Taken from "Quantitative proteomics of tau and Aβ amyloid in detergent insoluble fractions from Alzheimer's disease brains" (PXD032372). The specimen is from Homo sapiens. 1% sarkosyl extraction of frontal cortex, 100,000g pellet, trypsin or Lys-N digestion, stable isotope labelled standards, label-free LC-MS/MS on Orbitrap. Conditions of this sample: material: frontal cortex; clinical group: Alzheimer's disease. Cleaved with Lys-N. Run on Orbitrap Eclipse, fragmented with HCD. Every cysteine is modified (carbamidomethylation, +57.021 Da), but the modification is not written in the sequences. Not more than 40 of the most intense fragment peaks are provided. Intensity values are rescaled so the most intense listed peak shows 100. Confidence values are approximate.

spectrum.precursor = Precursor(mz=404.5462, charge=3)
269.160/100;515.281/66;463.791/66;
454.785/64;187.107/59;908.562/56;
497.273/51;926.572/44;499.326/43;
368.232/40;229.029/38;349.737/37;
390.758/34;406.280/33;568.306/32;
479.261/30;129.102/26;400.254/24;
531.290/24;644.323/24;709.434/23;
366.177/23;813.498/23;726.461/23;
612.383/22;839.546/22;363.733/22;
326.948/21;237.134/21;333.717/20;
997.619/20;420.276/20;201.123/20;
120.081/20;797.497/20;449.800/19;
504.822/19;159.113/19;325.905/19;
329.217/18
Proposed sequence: KSLADEAEVHL (confidence 0.99)
Modifications: none; Molecular formula: C52H86N14O19; Backbone bonds with an ion: 7 of 10; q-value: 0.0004; Taxon: Homo sapiens; Neutral mass: 1210.617 Da; Order not fixed by the main ion series: K1-L3, H10-L11
Peak annotations:
269.160 y2
329.217 b3
366.177 internal EVH
368.232 y3
400.254 b4
479.261 y4-H2O
497.273 y4
515.281 b5
568.306 y5
644.323 b6